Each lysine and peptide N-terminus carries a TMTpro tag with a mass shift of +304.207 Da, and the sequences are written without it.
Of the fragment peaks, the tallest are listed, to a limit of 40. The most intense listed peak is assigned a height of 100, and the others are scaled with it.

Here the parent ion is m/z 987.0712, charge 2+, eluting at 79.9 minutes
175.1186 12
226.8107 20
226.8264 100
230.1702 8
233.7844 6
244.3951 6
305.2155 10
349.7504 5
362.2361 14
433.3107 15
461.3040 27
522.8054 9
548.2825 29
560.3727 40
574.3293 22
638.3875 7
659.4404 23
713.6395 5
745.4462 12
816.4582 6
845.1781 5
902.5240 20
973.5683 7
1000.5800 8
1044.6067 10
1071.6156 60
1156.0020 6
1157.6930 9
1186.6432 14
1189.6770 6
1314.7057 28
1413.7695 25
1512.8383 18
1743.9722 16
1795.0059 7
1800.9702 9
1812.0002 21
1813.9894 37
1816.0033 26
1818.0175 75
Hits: {"GVVVQDAALLESGAAIR": "99%"}
Chemical formula: C80[13C]7H150N22[15N]2O27
Intensity explained: 47%
Precursor neutral mass: 1972.128 Da
Order not shown by the fragments: L10-E11, S12-I16
Identified fragments:
- y1, 175.1186
- y6, 574.3293
- y8, 816.4582
- y10, 1000.5800
- y11, 1071.6156
- y12, 1186.6432
- y13, 1314.7057
- y14, 1413.7695
- y15, 1512.8383
- b1, 362.2361
- b2, 461.3040
- b3, 560.3727
- b4, 659.4404
- b6, 902.5240
- b7, 973.5683
- b8, 1044.6067
- b9, 1157.6930
- a2, 433.3107
- cleaved tag, 305.2155

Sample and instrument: The sample was digested using trypsin. The instrument was Orbitrap Fusion Lumos.